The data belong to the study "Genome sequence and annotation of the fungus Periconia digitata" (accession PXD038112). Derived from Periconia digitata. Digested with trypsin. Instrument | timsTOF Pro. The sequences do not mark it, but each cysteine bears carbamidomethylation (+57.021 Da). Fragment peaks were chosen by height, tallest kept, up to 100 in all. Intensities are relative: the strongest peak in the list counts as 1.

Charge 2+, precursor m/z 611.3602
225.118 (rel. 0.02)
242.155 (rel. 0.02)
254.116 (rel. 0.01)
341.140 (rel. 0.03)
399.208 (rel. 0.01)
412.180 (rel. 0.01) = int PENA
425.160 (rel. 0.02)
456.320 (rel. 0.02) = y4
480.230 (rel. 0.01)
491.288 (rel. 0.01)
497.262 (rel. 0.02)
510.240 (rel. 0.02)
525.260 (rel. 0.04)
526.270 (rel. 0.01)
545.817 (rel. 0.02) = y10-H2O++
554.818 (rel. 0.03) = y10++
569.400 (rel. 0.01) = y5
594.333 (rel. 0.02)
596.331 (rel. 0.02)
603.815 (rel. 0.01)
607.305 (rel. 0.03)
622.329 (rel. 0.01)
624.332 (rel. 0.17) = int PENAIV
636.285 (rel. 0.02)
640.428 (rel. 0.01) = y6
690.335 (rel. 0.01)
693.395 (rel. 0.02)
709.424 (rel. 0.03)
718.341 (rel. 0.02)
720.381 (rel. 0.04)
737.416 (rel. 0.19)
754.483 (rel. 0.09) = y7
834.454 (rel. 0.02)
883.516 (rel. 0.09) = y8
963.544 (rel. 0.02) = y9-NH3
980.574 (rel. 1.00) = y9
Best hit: LQPENAIVLPK (very strong)
Chemical formula: C56H96N14O16 | Precursor mass error: -5.7 ppm | Explained intensity: 70% | Precursor neutral mass: 1220.706 Da